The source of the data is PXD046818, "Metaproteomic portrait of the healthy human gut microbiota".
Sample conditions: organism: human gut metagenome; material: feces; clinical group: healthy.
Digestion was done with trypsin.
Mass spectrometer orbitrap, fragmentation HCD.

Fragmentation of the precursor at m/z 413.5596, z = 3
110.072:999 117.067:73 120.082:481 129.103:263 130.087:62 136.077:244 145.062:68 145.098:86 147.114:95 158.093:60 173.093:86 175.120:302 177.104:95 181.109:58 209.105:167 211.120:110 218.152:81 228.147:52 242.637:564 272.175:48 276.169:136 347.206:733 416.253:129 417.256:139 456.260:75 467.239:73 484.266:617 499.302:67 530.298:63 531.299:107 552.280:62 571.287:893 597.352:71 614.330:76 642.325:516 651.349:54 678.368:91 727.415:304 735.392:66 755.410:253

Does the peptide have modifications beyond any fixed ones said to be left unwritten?
Modifications to report: none.

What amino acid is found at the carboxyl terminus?
Arginine (R)

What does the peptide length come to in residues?
11 residues.

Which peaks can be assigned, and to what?
175.120 y1, 276.169 y2, 347.206 y3, 484.266 y4, 242.637 y4^2, 597.352 y5, 228.147 b2, 456.260 b4, 571.287 b5, 642.325 b6, 755.410 b7, 158.093 y1-17, 467.239 y4-17, 211.120 b2-17, 614.330 a6, 727.415 a7, 145.098 int(AT-28), 173.093 int(AT), 181.109 int(HA-28), 209.105 int(HA), 110.072 immonium H

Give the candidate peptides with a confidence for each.
ARVEDALHATR
Est. probability: 0.99